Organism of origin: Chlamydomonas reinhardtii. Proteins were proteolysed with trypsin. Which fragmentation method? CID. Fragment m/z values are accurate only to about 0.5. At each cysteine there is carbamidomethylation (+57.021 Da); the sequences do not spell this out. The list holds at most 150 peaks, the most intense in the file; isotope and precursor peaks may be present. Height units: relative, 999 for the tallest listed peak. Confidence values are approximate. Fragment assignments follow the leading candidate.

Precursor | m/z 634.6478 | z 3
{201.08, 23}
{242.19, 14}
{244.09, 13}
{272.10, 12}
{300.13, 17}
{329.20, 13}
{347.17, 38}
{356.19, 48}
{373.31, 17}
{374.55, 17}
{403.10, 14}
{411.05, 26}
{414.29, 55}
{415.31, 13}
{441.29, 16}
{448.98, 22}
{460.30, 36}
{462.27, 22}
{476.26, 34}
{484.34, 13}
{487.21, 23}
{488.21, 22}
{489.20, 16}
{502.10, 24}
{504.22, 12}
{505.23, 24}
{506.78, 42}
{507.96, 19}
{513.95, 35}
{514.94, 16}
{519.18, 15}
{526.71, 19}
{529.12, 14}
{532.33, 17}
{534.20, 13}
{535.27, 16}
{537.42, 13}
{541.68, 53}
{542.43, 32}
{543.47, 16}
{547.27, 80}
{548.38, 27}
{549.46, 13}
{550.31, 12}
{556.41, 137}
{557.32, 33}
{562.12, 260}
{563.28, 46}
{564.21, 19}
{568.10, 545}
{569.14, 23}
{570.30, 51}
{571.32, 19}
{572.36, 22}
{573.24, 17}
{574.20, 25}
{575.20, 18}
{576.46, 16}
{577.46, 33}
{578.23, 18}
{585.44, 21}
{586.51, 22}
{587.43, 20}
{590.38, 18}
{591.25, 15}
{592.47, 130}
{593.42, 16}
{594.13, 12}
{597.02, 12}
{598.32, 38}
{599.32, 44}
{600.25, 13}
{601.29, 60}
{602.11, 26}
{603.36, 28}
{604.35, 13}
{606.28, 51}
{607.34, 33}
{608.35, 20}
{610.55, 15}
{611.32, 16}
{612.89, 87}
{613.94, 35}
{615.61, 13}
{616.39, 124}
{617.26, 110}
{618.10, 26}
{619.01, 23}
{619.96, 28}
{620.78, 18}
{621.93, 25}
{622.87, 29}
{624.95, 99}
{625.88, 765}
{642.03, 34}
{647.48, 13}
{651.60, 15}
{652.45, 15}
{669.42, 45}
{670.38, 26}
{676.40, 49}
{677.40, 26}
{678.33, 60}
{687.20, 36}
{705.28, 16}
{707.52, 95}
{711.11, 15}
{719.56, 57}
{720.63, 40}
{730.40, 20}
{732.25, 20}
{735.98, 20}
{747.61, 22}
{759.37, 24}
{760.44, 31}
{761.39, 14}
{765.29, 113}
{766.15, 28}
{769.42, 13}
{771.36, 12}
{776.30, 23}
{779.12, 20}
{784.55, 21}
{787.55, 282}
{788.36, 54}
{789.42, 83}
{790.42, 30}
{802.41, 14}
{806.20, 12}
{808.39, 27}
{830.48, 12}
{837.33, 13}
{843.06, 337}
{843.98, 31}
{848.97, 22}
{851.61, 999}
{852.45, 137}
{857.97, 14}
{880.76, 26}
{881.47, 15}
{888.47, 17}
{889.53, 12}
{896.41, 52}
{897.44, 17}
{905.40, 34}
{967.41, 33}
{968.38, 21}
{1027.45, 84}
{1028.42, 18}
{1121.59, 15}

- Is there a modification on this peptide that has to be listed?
  Modifications to report: none.

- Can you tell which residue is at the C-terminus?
  K, that is, lysine.

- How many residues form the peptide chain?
  17 amino acid residues.

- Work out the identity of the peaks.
  347.17 -> y3 +SIK, 759.37 -> y7, 896.41 -> y8 +H, 592.47 -> y11(2+) +TGE, 707.52 -> y13(2+) +MV, 787.55 -> y14(2+) +C, 851.61 -> y15(2+) +Q, 568.10 -> y15(3+), 201.08 -> b2 +TV, 562.12 -> y15-18(3+), 897.44 -> y8 iso1

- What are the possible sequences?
  TVQCMVTGEHMPIASIK (firm, 99%)

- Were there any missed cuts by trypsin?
  None present.

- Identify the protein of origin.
  HNH nuclease domain-containing protein (CHLRE_02g111300v5, A8I392), residues 181 to 197.

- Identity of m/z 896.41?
  Identity of m/z 896.41: y8 - the last 8 residues (HMPIASIK), charge 1+.

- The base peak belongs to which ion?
  That's y15(2+) at m/z 851.61, in other words the last 15 residues (QCMVTGEHMPIASIK), charge 2+.